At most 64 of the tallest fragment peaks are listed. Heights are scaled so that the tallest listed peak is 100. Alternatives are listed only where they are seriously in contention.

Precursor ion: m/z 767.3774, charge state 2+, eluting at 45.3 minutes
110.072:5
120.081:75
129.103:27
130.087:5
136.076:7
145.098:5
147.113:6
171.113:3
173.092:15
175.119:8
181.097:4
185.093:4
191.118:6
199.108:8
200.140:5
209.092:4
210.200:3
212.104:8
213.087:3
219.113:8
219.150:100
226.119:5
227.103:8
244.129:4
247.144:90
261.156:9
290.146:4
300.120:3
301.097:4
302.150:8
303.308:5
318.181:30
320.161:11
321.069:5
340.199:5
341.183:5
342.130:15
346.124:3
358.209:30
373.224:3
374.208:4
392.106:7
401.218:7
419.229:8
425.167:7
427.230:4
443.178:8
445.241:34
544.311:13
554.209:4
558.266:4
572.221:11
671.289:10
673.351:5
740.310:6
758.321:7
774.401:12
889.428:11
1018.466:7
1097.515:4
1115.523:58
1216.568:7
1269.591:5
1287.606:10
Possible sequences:
1) VFATPEDTEVSPNK | 99%
Formula: C67H104N16O25
Calculated mass: 1532.7359 Da
Matched intensity: 88%
Organism: Mus musculus
Order not fixed by the main ion series: V1-F2
Identified fragments:
110.072:5 [?]
120.081:75 [F immonium]
129.103:27 [y1-H2O]
130.087:5 [y1-NH3]
136.076:7 [?]
145.098:5 [int. AT-CO]
147.113:6 [y1]
171.113:3 [int. TP-CO]
173.092:15 [int. AT]
175.119:8 [?]
181.097:4 [int. TP-H2O]
185.093:4 [int. SP]
191.118:6 [int. FA-CO]
199.108:8 [int. TP]
200.140:5 [?]
209.092:4 [int. PE-H2O]
210.200:3 [?]
212.104:8 [int. PN]
213.087:3 [?]
219.113:8 [int. FA]
219.150:100 [a2]
226.119:5 [?]
227.103:8 [int. PE]
244.129:4 [y2-NH3]
247.144:90 [b2]
261.156:9 [y2]
290.146:4 [?]
300.120:3 [?]
301.097:4 [?]
302.150:8 [int. FAT-H2O]
303.308:5 [?]
318.181:30 [b3]
320.161:11 [int. FAT]
321.069:5 [?]
340.199:5 [y3-H2O]
341.183:5 [y3-NH3]
342.130:15 [int. PED]
346.124:3 [int. EDT]
358.209:30 [y3]
373.224:3 [?]
374.208:4 [?]
392.106:7 [?]
401.218:7 [b4-H2O]
419.229:8 [b4]
425.167:7 [?]
427.230:4 [y4-H2O]
443.178:8 [int. TPED]
445.241:34 [y4]
544.311:13 [y5]
554.209:4 [?]
558.266:4 [y10 2+]
572.221:11 [int. PEDTE]
671.289:10 [int. PEDTEV]
673.351:5 [y6]
740.310:6 [?]
758.321:7 [?]
774.401:12 [y7]
889.428:11 [y8]
1018.466:7 [y9]
1097.515:4 [y10-H2O]
1115.523:58 [y10]
1216.568:7 [y11]
1269.591:5 [y12-H2O]
1287.606:10 [y12]

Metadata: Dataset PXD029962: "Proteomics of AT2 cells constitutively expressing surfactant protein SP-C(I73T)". Sample organism: Mus musculus. Experimental condition: strain: C57BL/6J; material: isolated lung alveolar type 2 cells; genotype: Sftpc I73T knock-in with Emc3 deletion in AT2 cells (I73T/CreERT;Emc3 flox/flox). The proteins had been digested by trypsin. Instrument: Q Exactive HF (fragmentation by HCD).